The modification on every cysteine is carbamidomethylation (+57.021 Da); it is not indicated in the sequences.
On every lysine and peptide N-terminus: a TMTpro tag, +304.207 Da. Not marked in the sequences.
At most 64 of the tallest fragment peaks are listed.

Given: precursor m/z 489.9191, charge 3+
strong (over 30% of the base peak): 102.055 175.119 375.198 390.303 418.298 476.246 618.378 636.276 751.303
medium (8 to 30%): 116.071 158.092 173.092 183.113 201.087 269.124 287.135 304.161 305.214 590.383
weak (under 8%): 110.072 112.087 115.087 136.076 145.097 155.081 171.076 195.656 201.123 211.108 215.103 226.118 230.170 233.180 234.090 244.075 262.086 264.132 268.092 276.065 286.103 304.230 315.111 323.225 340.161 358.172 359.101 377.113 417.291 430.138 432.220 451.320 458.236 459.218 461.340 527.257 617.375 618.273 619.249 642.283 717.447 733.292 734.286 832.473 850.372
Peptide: IAEVDCTAER - 99%
Modifications: only the fixed ones | Elemental formula: C54[13C]7H103N15[15N]2O22S | Theoretical neutral mass: 1466.7360 Da | Matched intensity: 83% | Cleavages seen: 8 of 9 | Species: Homo sapiens
Peak assignments: 102.055 -> Imm-E, 112.087 -> Imm-R-NH3, 145.097 -> internal-TA-CO, 155.081 -> internal-TA-H2O, 158.092 -> y1-NH3+, 173.092 -> internal-TA, 175.119 -> y1+, 201.087 -> internal-AE, 215.103 -> internal-VD, 234.090 -> internal-CT-CO, 244.075 -> internal-CT-H2O, 262.086 -> internal-CT, 276.065 -> internal-DC, 287.135 -> y2-NH3+, 304.161 -> y2+, 305.214 -> whole tag, 358.172 -> y3-NH3+, 359.101 -> internal-DCT-H2O, 375.198 -> y3+, 377.113 -> internal-DCT, 390.303 -> a1+, 418.298 -> b1+, 458.236 -> y4-H2O+, 459.218 -> y4-NH3+, 461.340 -> a2+, 476.246 -> y4+, 590.383 -> a3+, 618.378 -> b3+, 619.249 -> y5-NH3+, 636.276 -> y5+, 717.447 -> b4+, 733.292 -> y6-H2O+, 751.303 -> y6+, 832.473 -> b5+, 850.372 -> y7+

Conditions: Taxonomy: Homo sapiens. Sample details: strain: HEK293; material: cells; fraction: 2. The digesting enzyme was trypsin. The mass spectrometer used was Q Exactive, with HCD as the fragmentation method.